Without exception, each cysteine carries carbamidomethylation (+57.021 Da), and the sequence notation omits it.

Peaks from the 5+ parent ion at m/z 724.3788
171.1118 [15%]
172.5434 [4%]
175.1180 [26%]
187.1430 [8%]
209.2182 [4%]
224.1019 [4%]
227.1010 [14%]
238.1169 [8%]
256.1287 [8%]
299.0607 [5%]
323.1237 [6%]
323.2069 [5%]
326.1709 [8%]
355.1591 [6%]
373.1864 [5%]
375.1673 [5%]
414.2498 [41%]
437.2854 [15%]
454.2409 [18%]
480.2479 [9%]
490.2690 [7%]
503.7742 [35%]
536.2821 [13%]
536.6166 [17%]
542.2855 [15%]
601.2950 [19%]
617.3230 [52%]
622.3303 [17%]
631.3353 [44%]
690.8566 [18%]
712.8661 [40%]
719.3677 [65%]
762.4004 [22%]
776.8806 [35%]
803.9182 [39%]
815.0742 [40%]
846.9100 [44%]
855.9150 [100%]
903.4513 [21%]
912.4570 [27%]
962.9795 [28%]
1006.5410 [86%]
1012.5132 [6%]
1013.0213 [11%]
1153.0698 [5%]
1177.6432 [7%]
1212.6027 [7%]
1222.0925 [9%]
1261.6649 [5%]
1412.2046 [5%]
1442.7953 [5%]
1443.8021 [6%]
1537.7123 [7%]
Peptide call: AVPEQIRPWVPGTYVTLGTDGFGFSDTRPAARR (0.90)
PTMs: none
Theoretical neutral mass: 3616.8539 Da
Precursor mass error: +1.0 ppm
Backbone bonds with an ion: 11 of 32
From protein: Pyruvate dehydrogenase E1 component (aceE, A0R0B0)
Position in protein: 844-876
Organism: Mycolicibacterium smegmatis
Fragment matches:
855.9150	y16^2
719.3677	y13^2
617.3230	y11^2
846.9100	y16-18^2
414.2498	y7^2
776.8806	y14^2
962.9795	y18^2
912.4570	y17^2
175.1180	y1
903.4513	y17-18^2
690.8566	y12^2
171.1118	b2
227.1010	internal-PE
1013.0213	y19^2 13C
256.1287	internal-PGT
238.1169	internal-PGT-18
326.1709	internal-VPE
355.1591	internal-PEQ
1012.5132	y19^2

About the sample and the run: Sample organism: Mycolicibacterium smegmatis. The peptides come from proteins digested with trypsin. Instrument: Orbitrap Fusion Lumos (fragmentation by HCD).